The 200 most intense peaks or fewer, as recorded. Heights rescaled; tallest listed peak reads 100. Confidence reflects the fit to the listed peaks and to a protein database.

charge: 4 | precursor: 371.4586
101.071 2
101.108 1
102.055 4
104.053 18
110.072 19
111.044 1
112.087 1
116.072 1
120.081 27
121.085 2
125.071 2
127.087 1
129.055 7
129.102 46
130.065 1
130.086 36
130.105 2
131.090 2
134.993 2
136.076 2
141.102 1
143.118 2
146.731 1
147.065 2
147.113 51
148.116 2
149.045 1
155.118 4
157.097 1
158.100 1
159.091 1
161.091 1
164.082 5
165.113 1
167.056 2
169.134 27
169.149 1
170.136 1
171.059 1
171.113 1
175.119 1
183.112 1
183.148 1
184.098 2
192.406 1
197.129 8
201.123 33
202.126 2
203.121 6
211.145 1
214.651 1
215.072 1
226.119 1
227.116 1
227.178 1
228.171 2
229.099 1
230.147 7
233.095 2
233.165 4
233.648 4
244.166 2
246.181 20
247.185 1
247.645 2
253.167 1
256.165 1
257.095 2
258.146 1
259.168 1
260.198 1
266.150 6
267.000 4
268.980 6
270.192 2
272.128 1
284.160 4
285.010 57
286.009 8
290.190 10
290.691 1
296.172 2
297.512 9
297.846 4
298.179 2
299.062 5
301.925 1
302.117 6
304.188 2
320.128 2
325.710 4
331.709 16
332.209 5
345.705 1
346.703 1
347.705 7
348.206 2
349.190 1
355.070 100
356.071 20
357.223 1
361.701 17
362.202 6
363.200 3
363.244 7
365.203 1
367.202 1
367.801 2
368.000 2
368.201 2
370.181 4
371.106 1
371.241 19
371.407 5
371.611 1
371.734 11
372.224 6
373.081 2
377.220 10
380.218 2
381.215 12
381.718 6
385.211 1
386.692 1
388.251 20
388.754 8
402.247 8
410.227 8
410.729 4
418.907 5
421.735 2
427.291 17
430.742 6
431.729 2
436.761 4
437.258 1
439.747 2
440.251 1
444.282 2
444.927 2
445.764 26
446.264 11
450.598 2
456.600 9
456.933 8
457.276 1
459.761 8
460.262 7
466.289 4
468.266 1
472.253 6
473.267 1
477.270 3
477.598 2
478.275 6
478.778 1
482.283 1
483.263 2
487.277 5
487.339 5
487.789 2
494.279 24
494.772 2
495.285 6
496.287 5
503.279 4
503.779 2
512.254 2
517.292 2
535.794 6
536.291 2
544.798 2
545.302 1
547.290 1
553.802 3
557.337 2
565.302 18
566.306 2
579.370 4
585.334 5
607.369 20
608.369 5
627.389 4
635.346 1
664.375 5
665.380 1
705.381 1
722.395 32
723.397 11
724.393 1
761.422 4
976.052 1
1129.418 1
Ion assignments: 147.113 (y1), 129.102 (y1-H2O), 130.086 (y1-NH3), 201.123 (a2), 722.395 (b6), 246.181 (y2), 110.072 (Imm-H), 104.053 (Imm-M), 565.302 (y5), 361.701 (b6^2+), 381.215 (y7^2+), 723.397 (b6 iso1), 377.220 (y3), 456.600 (y12^3+), 459.761 (b8^2+), 410.227 (b7^2+), 456.933 (y12^3+ iso1), 460.262 (y4-H2O), 472.253 (b4), 302.117 (int(STM-H2O)), 381.718 (y7^2+ iso1), 362.202 (b6^2+ iso1), 266.150 (int(PVS-H2O)), 418.907 (y11^3+), 664.375 (y6), 585.334 (b5), 503.279 (b9^2+), 761.422 (y7), 410.729 (b7^2+ iso1), 284.160 (int(PVS)), 553.802 (b10^2+), 348.206 (int(IHP)), 228.171 (y2-H2O), 544.798 (b10-H2O^2+), 130.105 (y1-H2O iso1), 148.116 (y1 iso1), 320.128 (int(STM)), 503.779 (b9^2+ iso1), 202.126 (a2 iso1), 557.337 (a5), 131.090 (y1-NH3 iso1), 566.306 (y5 iso1), 357.223 (int(LSR)), 247.185 (y2 iso1), 101.108 (Imm-K), 545.302 (b10-H2O^2+ iso1), 547.290 (y5-H2O), 665.380 (y6 iso1), 367.202 (p-NH3^4+), 385.211 (int(PVST)), 112.087 (Imm-R-NH3)
Ranked matches:
  N[Deamidated]LSRIHPVSTMVK [near certain]
Modifications: deamidation on N1
Molecular formula: C64H111N19O19S
Precursor error: +1.9 ppm
Bond coverage: 11 of 12
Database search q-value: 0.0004
Source protein: L-lactate dehydrogenase B chain (Ldhb, P16125)
Organism: Mus musculus
Observed mass: 1481.805 Da
Order not shown by the fragments: S3-R4

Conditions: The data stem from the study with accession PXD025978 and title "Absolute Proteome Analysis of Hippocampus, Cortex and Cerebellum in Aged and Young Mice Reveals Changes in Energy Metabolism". The biological source of the sample is Mus musculus. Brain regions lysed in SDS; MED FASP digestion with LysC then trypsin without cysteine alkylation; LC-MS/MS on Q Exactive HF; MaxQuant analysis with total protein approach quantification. The protease used was trypsin. Instrument: Q Exactive HF (fragmentation by HCD).